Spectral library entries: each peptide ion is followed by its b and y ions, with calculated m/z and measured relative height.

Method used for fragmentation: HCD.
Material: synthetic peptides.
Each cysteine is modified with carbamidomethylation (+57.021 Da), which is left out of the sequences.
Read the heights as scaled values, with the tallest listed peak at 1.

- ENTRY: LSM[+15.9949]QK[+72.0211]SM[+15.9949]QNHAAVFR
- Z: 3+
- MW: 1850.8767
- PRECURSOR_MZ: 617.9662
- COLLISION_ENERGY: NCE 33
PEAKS
175.119 0.490 [y1]
201.123 0.393 [b2]
322.187 0.402 [y2]
348.159 0.058 [b3]
350.698 0.250 [y6^2+]
407.720 0.067 [y7^2+]
421.256 0.260 [y3]
471.749 0.060 [y8^2+]
476.217 0.206 [b4]
492.293 0.643 [y4]
545.267 0.307 [y9^2+]
563.330 0.831 [y5]
588.783 1.000 [y10^2+]
676.333 0.058 [b5]
688.841 0.694 [y11^2+]
700.389 0.494 [y6]
752.870 0.288 [y12^2+]
814.432 0.369 [y7]
826.388 0.167 [y13^2+]
869.904 0.090 [y14^2+]
942.490 0.231 [y8]
1089.526 0.059 [y9]
1176.558 0.190 [y10]
1376.674 0.063 [y11]
$$$$

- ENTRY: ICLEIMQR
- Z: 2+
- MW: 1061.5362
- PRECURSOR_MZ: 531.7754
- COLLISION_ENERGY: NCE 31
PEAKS
175.119 0.183 [y1]
274.122 0.462 [b2]
303.178 0.059 [y2]
387.206 0.051 [b3]
434.218 0.207 [y3]
475.233 0.061 [y7^2+]
516.249 0.070 [b4]
547.302 0.269 [y4]
676.345 0.654 [y5]
789.429 1.000 [y6]
949.459 0.439 [y7]
$$$$

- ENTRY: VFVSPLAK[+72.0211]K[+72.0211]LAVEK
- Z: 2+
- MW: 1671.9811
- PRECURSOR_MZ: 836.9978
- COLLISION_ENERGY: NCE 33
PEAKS
147.113 0.080 [y1]
247.144 1.000 [b2]
276.155 0.118 [y2]
346.213 0.174 [b3]
375.224 0.113 [y3]
433.245 0.077 [b4]
446.261 0.167 [y4]
480.292 0.008 [y7^2+]
515.811 0.013 [y8^2+]
530.297 0.012 [b5]
559.345 0.139 [y5]
572.353 0.024 [y9^2+]
614.371 0.006 [b10^2+]
620.879 0.332 [y10^2+]
643.381 0.007 [b6]
664.395 0.054 [y11^2+]
714.419 0.004 [b7]
759.461 0.194 [y6]
914.535 0.011 [b8]
959.577 0.202 [y7]
1030.614 0.323 [y8]
1114.651 0.007 [b9]
1143.698 0.118 [y9]
1240.751 0.559 [y10]
1298.772 0.004 [b11]
1327.783 0.354 [y11]
1426.852 0.115 [y12]
1573.920 0.007 [y13]
$$$$

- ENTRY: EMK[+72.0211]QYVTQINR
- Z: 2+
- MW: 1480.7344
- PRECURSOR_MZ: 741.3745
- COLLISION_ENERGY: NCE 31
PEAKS
175.119 0.287 [y1]
261.090 0.026 [b2]
289.162 0.224 [y2]
365.714 0.016 [y6^2+]
402.246 0.234 [y3]
426.202 0.027 [b6^2+]
461.206 0.280 [b3]
530.305 0.190 [y4]
611.333 0.057 [y9^2+]
631.352 0.835 [y5]
730.421 0.734 [y6]
752.328 0.025 [b5]
851.397 0.013 [b6]
893.484 1.000 [y7]
952.444 0.020 [b7]
1021.543 0.812 [y8]
1193.587 0.005 [b9]
1221.659 0.171 [y9]
1307.630 0.005 [b10]
$$$$

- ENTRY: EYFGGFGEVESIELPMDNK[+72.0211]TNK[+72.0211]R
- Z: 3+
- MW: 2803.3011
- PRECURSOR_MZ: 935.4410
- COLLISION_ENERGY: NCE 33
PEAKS
175.119 0.126 [y1]
293.113 0.058 [b2]
375.235 0.046 [y2]
395.725 0.011 [y5^2+]
440.182 0.016 [b3]
489.278 0.078 [y3]
554.225 0.021 [b5]
590.326 0.198 [y4]
624.306 0.405 [y9^2+]
680.848 0.044 [y10^2+]
701.293 0.037 [b6]
758.314 0.016 [b7]
790.442 0.079 [y5]
887.357 0.063 [b8]
904.485 0.199 [y6]
986.425 0.068 [b9]
1019.512 0.225 [y7]
1115.468 0.032 [b10]
1150.552 0.145 [y8]
1202.500 0.050 [b11]
1247.605 1.000 [y9]
1315.584 0.015 [b12]
1315.602 0.015 [b22^2+]
1360.689 0.095 [y10]
1444.627 0.025 [b13]
1489.732 0.073 [y11]
$$$$

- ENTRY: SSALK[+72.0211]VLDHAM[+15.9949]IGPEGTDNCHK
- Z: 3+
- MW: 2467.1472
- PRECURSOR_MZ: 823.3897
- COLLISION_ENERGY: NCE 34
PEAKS
147.113 0.964 [y1]
175.071 0.273 [b2]
246.108 0.906 [b3]
284.172 0.348 [y2]
557.733 0.365 [y10^2+]
559.309 0.331 [b5]
791.840 1.000 [y14^2+]
1114.458 0.628 [y10]
1445.615 0.486 [y13]
$$$$

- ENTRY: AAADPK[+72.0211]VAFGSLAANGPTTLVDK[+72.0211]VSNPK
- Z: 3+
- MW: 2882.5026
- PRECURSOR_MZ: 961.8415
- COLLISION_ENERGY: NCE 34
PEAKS
143.081 0.283 [b2]
147.113 0.217 [y1]
214.119 0.120 [b3]
244.166 0.823 [y2]
329.146 0.250 [b4]
358.208 0.300 [y3]
398.714 0.043 [b8^2+]
426.198 0.071 [b5]
445.241 0.527 [y4]
544.309 0.244 [y5]
626.314 0.337 [b6]
685.880 0.054 [y12^2+]
714.391 0.049 [y13^2+]
725.383 0.720 [b7]
744.425 0.317 [y6]
796.420 0.421 [b8]
859.452 0.772 [y7]
943.488 0.215 [b9]
958.520 1.000 [y8]
1000.510 0.095 [b10]
1070.550 0.147 [b22^2+]
1071.604 0.377 [y9]
1087.542 0.216 [b11]
1129.605 0.108 [y22^2+]
1172.652 0.310 [y10]
1273.700 0.112 [y11]
1370.753 0.358 [y12]
1427.774 0.320 [y13]
1541.817 0.129 [y14]
1612.854 0.074 [y15]
1683.891 0.065 [y16]
$$$$

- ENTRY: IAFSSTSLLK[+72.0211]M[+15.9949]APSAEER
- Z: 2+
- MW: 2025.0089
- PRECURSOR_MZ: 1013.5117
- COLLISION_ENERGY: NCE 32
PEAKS
175.119 0.242 [y1]
185.128 0.196 [b2]
304.162 0.188 [y2]
332.197 0.152 [b3]
419.229 0.070 [b4]
433.204 0.209 [y3]
504.241 0.127 [y4]
506.261 0.011 [b5]
591.273 0.068 [y5]
607.309 0.030 [b6]
610.303 0.011 [y10^2+]
666.845 0.018 [y11^2+]
688.326 1.000 [y6]
694.341 0.047 [b7]
718.379 0.062 [b13^2+]
759.363 0.725 [y7]
797.413 0.020 [b15^2+]
807.425 0.097 [b8]
906.399 0.376 [y8]
920.509 0.052 [b9]
921.451 0.025 [y16^2+]
956.970 0.013 [y17^2+]
1106.515 0.583 [y9]
1219.599 0.320 [y10]
1267.660 0.010 [b11]
1332.683 0.118 [y11]
1338.697 0.090 [b12]
1419.715 0.108 [y12]
1520.762 0.088 [y13]
1522.782 0.025 [b14]
1607.795 0.040 [y14]
1694.827 0.036 [y15]
1841.895 0.003 [y16]
$$$$